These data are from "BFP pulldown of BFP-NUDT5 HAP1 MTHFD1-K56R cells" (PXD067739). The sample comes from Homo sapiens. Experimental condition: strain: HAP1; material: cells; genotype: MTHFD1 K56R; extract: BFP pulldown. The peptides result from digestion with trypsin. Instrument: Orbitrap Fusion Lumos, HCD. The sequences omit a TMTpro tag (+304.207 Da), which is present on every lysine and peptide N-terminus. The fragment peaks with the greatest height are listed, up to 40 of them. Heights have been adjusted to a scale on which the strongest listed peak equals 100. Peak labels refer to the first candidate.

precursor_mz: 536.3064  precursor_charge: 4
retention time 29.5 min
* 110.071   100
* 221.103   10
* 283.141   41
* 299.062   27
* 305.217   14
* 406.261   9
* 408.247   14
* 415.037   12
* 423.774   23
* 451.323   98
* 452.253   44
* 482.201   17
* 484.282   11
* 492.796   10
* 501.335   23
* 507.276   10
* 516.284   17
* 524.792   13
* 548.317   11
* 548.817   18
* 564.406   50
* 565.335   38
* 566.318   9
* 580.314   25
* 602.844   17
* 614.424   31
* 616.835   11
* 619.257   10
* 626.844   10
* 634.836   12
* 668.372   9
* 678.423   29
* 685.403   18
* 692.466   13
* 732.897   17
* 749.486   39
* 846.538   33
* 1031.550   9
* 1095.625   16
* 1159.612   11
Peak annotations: {"imm. H": 110.071, "internal PGQ": 283.141, "intact tag": 305.217, "b4++": 408.247, "y5++": 423.774, "y1": 451.323, "b1": 452.253, "internal HSEQ": 482.201, "b2-CH4SO": 501.335, "b6-H2O++": 507.276, "b6++": 516.284, "y2": 564.406, "b2": 565.335, "b7++": 580.314, "b3-CH4SO": 614.424, "b3": 678.423, "y3": 692.466, "y10++": 732.897, "y4": 749.486, "y5": 846.538, "b6": 1031.550, "b7": 1159.612}
Proposed peptide: M[Oxidation]LLHSEQHPGQLK 0.99
Mods: oxidation on M1; Molecular formula: C82[13C]14H158N22[15N]4O26S; Calculated monoisotopic mass: 2141.1912 Da; Precursor error: +2.4 ppm; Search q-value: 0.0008; Taxon: Homo sapiens; Precursor neutral mass: 2141.196 Da; Stretches of unproven order: S5-E6